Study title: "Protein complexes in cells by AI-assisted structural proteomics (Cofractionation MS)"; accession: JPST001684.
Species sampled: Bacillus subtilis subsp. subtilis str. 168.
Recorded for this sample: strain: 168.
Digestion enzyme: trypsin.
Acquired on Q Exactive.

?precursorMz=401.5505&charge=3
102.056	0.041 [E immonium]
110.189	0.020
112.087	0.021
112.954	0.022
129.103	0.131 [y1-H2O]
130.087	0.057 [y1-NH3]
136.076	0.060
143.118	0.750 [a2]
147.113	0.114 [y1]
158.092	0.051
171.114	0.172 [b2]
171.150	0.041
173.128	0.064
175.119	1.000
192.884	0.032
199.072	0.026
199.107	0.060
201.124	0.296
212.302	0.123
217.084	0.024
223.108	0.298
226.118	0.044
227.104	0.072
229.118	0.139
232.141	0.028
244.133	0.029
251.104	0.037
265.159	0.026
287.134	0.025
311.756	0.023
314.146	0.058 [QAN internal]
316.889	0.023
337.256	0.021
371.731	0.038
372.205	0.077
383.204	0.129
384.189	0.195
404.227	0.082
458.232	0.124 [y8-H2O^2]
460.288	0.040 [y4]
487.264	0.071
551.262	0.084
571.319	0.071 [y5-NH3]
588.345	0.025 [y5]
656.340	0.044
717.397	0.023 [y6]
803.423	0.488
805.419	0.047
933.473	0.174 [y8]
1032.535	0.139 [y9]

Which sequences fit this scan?
AVVESEQANKK (prob. 99%)